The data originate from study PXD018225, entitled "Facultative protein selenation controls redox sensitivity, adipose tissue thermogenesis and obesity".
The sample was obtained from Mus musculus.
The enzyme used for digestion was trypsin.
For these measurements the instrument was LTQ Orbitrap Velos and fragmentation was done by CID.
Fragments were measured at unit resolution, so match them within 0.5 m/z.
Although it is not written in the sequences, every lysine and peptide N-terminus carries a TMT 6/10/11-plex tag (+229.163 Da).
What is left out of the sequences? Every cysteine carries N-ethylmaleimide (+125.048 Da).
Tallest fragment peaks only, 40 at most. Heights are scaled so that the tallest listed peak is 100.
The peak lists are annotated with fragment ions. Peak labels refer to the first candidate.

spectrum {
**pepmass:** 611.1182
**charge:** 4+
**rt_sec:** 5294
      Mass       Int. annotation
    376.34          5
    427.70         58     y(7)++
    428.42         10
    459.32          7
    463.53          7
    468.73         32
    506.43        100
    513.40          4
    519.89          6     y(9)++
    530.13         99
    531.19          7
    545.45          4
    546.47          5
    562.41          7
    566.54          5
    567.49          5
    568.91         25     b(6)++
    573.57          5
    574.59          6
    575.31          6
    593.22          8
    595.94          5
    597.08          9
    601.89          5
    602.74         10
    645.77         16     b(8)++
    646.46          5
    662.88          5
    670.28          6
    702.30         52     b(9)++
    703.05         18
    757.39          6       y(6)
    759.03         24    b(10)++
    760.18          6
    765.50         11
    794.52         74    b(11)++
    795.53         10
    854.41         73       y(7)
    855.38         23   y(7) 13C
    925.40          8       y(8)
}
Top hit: KPNLPQPGILAPPWLEGR
Match confidence: 0.90
Not ruled out: none close
Monoisotopic mass: 2440.4360 Da | Precursor error: +3.1 ppm | Bond coverage: 6 of 17 | Protein: Antigen peptide transporter 2 (Tap2, P36371) | Species: Mus musculus | Measured neutral mass: 2440.444 Da